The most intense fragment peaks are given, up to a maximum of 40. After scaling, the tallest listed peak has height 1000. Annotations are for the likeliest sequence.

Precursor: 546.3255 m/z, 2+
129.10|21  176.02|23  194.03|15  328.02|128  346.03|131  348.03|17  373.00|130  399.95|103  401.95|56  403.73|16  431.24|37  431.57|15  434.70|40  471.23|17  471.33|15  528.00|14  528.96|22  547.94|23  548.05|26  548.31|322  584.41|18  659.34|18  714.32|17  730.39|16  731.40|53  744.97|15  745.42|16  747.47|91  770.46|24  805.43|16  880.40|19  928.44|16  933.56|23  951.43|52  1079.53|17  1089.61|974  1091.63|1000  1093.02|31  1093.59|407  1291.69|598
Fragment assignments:
471.33	y4
584.41	y5 +I
747.47	y6 +Y
933.56	y8 +SV
129.10	y1-H2O
Proposed peptides:
* TGSVYIVKPK (90%)
Modified residues: none
Formula: C51H86N12O14
Theoretical neutral mass: 1090.6386 Da
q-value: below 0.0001

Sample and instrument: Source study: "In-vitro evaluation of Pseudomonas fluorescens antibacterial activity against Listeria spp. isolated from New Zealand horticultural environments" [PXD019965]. The analysed material came from Pseudomonas fluorescens. Experimental condition: material: cells; medium: BHI broth; time: 24 h growth; extract: whole-cell lysate, tryptic digest. Cleavage enzyme: trypsin. Instrument used: TripleTOF 6600.